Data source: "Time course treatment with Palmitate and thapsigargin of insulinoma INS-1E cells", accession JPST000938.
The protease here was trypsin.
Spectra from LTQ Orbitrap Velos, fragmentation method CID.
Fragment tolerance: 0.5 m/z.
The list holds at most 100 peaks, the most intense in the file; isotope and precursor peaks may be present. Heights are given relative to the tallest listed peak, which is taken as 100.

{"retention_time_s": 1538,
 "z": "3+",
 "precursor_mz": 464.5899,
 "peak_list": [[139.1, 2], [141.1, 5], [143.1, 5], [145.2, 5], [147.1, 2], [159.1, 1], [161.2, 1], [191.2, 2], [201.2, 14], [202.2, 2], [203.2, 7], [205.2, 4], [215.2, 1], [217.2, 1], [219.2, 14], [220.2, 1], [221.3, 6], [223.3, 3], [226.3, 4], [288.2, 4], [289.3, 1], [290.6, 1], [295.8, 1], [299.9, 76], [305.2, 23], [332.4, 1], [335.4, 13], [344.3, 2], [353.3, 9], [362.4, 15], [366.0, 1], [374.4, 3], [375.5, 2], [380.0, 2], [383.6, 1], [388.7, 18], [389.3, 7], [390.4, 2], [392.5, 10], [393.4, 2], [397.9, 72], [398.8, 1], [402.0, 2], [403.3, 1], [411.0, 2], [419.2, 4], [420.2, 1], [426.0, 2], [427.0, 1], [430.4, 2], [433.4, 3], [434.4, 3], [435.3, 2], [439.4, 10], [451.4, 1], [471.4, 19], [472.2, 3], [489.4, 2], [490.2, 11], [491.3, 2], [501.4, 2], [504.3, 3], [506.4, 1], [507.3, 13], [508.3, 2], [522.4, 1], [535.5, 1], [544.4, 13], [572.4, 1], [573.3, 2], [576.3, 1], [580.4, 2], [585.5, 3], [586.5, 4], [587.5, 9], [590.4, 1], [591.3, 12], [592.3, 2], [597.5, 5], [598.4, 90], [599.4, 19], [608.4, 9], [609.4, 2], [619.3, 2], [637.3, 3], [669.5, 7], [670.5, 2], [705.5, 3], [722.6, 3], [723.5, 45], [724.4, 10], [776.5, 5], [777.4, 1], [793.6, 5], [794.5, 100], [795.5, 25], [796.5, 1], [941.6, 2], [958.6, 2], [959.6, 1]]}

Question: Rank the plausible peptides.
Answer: (itraq8)-SDTDAFK(itraq8) (almost certain)

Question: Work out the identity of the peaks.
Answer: y(1) 2+ (226.3); y(2) 2+ (299.9); y(3) 2+ (335.4); b(4)-H2O 2+ (353.3); b(4) 2+ (362.4); b(5)-H2O 2+ (388.7); b(5) 2+ (397.9); y(1)-H2O (433.4); b(6) 2+ (471.4); b(2) (507.3); b(2) iso1 (508.3); b(3)-NH3 (591.3); b(3)-NH3 iso1 (592.3); y(2) (598.4); y(2) iso1 (599.4); b(3) (608.4); b(3) iso1 (609.4); y(3) (669.5); y(3) iso1 (670.5); b(4) (723.5); b(4) iso1 (724.4); b(5)-H2O (776.5); b(5)-H2O iso1 (777.4); b(5) (794.5); b(5) iso1 (795.5)

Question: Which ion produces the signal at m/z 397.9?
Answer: Peak at m/z 397.9, assigned b(5) 2+: the first 5 residues (SDTDA), charge 2+.

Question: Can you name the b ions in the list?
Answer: b2, b3, b4, b5 and b6.

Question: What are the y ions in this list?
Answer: y1, y2 and y3.

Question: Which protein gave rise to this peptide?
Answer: Carnitine O-palmitoyltransferase 2, mitochondrial (Cpt2, P18886, Rattus norvegicus), residues 183 to 189.